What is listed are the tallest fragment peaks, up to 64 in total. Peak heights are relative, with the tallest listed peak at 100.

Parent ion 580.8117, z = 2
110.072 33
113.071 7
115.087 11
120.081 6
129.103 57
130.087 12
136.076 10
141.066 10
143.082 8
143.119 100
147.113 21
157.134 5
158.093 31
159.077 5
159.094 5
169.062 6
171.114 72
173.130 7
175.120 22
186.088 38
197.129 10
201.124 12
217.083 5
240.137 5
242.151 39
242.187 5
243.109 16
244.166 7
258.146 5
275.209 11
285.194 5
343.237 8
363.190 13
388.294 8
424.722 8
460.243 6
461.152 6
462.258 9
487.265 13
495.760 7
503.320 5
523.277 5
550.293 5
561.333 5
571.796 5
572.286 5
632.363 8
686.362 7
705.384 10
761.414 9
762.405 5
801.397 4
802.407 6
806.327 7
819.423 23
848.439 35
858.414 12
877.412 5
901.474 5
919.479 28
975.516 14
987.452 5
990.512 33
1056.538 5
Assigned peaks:
115.09	AA-CO internal
129.10	y1-H2O
130.09	y1-NH3
141.07	AS-H2O internal
143.08	AA internal
143.12	a2
147.11	y1
159.08	AS internal
171.11	b2
217.08	SE internal
242.15	b3
242.19	LK internal
275.21	y2
388.29	y3
424.72	y7 2+
460.24	y8 2+
461.15	SEED internal
495.76	y9 2+
503.32	y4
632.36	y5
761.41	y6
848.44	y7
901.47	y8-H2O
919.48	y8
990.51	y9
Candidates:
#1 GLAASEEDLKK, probability 0.99
Molecular formula: C49H85N13O19; Precursor mass error: +0.3 ppm; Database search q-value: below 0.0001; Measured neutral mass: 1159.609 Da
Probable second peptide in the scan: NAGVNGSVVSEK (2+, m/z 580.80): b2 186.09, b3 243.11, y3 363.19, y4 462.26, y7 705.38, y8 819.42, y10 975.52

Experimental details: The digestion used trypsin. Ion dissociation was performed by HCD.